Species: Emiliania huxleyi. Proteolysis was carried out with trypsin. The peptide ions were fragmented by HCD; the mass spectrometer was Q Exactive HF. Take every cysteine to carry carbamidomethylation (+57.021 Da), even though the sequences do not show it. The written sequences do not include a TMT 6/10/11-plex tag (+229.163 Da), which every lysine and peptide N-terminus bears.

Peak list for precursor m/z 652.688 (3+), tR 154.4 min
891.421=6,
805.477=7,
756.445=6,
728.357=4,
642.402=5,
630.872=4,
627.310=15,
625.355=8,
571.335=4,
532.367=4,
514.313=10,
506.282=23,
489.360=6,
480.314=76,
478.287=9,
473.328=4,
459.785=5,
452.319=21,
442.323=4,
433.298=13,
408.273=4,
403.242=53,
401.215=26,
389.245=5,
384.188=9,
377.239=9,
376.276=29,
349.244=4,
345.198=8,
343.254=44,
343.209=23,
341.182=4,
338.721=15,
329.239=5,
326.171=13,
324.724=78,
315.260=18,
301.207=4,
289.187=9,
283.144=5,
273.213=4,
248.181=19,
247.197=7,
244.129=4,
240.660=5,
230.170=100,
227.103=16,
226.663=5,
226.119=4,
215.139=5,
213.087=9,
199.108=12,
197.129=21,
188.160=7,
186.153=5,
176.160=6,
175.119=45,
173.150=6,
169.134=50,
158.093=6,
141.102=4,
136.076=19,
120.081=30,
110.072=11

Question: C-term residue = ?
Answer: Residue: arginine (R).

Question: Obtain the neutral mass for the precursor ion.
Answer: In daltons, 1955.042, from (m/z − 1.00728) × 3.

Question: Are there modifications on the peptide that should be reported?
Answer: The answer is no.

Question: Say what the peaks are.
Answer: immonium H (110.07) | immonium F (120.08) | immonium Y (136.08) | y1-NH3 (158.09) | internal-PV-CO (169.13) | y1 (175.12) | internal-PV (197.13) | internal-TP (199.11) | internal-PE (227.10) | whole tag (230.17) | b2++ (240.66) | b3++ (289.19) | a1 (315.26) | internal-PVE (326.17) | b4++ (338.72) | b1 (343.25) | y3-NH3 (384.19) | y3 (401.22) | b5++ (403.24) | a2 (452.32) | b6++ (459.79) | b2 (480.31) | y5 (627.31) | y6 (728.36) | b5 (805.48) | y7 (891.42)

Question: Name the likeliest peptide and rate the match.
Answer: LHPVEIFYTPEPER
Conf.: near certain, 99%

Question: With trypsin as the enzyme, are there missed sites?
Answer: Zero.

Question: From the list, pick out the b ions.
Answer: b1, b2, b3, b4, b5 and b6.

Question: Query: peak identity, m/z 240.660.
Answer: m/z 240.660 is b2++: the first 2 residues (LH), charge 2+.